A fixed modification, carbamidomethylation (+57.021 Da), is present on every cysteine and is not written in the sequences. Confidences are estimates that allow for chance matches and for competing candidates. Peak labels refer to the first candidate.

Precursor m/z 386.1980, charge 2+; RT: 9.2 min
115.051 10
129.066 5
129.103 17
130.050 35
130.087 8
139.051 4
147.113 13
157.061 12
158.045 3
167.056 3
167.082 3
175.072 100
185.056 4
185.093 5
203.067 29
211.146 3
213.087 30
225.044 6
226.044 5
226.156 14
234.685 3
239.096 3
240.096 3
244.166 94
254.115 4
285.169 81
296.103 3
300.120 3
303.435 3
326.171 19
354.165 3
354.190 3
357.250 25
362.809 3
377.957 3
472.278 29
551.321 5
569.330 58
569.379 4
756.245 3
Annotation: 129.103 (y1-H2O) | 130.087 (y1-NH3) | 147.113 (y1) | 167.082 (SP-H2O internal) | 175.072 (a2) | 185.056 (b2-H2O) | 185.093 (SP internal) | 203.067 (b2) | 211.146 (LP internal) | 213.087 (PD internal) | 226.156 (y2-H2O) | 244.166 (y2) | 285.169 (y5^2) | 300.120 (b3) | 326.171 (PDL internal) | 357.250 (y3) | 472.278 (y4) | 551.321 (y5-H2O) | 569.330 (y5)
ID: DSPDLPK
P(correct): 99%
Also possible: -
Modified residues: none
Formula: C33H54N8O13
Intensity explained: 82%
Backbone bonds with an ion: 5 of 6
Observed mass: 770.381 Da
Cleavage: one end was not made by the enzyme

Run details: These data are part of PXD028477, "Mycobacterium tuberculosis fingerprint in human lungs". Organisms in this study: Homo sapiens and Mycobacterium tuberculosis H37Rv. Proteins were cut into peptides with trypsin. For these measurements the instrument was Q Exactive HF-X.